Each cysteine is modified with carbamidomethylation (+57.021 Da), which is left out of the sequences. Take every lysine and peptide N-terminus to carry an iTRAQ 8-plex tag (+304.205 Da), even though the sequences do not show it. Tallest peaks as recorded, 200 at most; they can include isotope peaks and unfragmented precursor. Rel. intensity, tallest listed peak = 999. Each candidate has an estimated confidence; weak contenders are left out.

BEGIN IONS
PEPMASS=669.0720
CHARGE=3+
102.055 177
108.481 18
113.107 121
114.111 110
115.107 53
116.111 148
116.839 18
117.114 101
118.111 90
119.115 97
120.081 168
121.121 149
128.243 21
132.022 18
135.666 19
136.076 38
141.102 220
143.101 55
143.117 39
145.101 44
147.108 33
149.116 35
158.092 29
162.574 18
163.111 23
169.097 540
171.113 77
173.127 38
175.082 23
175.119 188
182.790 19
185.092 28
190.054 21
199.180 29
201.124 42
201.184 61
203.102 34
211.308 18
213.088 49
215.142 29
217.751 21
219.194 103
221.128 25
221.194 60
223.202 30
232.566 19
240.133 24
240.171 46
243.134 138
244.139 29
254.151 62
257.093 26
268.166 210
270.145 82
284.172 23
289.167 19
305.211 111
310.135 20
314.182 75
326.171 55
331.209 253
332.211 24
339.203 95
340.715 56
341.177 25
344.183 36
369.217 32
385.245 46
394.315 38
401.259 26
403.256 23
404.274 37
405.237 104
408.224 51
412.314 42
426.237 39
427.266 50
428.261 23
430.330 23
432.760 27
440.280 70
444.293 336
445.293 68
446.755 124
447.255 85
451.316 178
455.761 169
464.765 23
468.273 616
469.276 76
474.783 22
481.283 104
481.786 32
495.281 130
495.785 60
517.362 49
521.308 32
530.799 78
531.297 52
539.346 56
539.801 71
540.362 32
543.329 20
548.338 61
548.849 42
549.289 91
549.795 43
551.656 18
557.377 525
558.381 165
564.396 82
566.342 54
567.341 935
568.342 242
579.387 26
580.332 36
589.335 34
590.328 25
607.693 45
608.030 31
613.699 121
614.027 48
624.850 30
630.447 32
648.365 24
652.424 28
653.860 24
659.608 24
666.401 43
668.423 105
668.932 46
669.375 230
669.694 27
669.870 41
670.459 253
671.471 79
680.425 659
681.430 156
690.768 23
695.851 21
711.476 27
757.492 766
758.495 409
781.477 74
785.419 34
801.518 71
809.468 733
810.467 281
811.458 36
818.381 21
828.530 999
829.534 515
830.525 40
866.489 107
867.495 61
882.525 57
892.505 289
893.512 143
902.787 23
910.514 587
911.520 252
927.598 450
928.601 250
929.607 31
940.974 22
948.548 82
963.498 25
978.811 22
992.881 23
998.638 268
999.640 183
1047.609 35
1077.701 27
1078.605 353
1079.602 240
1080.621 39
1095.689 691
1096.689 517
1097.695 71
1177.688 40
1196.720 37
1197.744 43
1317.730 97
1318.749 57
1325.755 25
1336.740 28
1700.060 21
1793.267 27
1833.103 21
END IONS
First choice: YVLETPAVASILIGVR
Est. probability: 99%
Formula: C86[13C]7H157N22[15N]O25
Mass error: +0.8 ppm
Matched intensity: 74%
Backbone bonds with an ion: 13 of 15
Protein: NADP-dependent oxidoreductase domain-containing protein (PHATRDRAFT_42373, B7GDN9)
Residues: 279-294
Protein's organism: Phaeodactylum tricornutum
Observed mass: 2004.194 Da
Interpreted peaks: imm. E = 102.055, reporter ion = 113.107, reporter ion = 114.111, reporter ion = 115.107, reporter ion = 116.111, reporter ion = 117.114, reporter ion = 118.111, reporter ion = 119.115, reporter ion = 121.121, imm. Y = 136.076, int(PA-CO) = 141.102, int(AV-CO) = 143.117, y1-NH3+ = 158.092, int(PA) = 169.097, int(AV) = 171.113, int(SI-CO) = 173.127, y1+ = 175.119, int(SI) = 201.124, int(LE) = 243.134, int(LE) isotope = 244.139, int(PAV) = 268.166, int(TPA) = 270.145, intact tag = 305.211, y3-NH3+ = 314.182, int(LET-H2O) = 326.171, y3+ = 331.209, y3+ isotope = 332.211, int(PAVA) = 339.203, int(LET) = 344.183, int(ASIL) = 385.245, int(PAVAS) = 426.237, y4-NH3+ = 427.266, a1+ = 440.280, y4+ = 444.293, y4+ isotope = 445.293, b1+ = 468.273, b1+ isotope = 469.276, a2+ = 539.346, y11++ = 548.338, y5+ = 557.377, y5+ isotope = 558.381, b2+ = 567.341, b2+ isotope = 568.342, a3+ = 652.424, b3+ = 680.425, b3+ isotope = 681.430, y7+ = 757.492, y7+ isotope = 758.495, a4+ = 781.477, b4+ = 809.468, b4+ isotope = 810.467, y8+ = 828.530, y8+ isotope = 829.534, a5+ = 882.525, b5-H2O+ = 892.505, b5-H2O+ isotope = 893.512, b5+ = 910.514, b5+ isotope = 911.520, y9+ = 927.598, y9+ isotope = 928.601, y9+ 2nd isotope = 929.607, y10+ = 998.638, y10+ isotope = 999.640, b7+ = 1078.605, b7+ isotope = 1079.602, y11+ = 1095.689, y11+ isotope = 1096.689, y11+ 2nd isotope = 1097.695, b8+ = 1177.688, y12+ = 1196.720, b10-H2O+ = 1317.730

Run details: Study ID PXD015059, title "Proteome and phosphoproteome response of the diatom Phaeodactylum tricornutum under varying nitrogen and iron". The material is from Phaeodactylum tricornutum. The sample: material: cells. The proteins had been digested by trypsin. Spectra from LTQ Orbitrap Velos.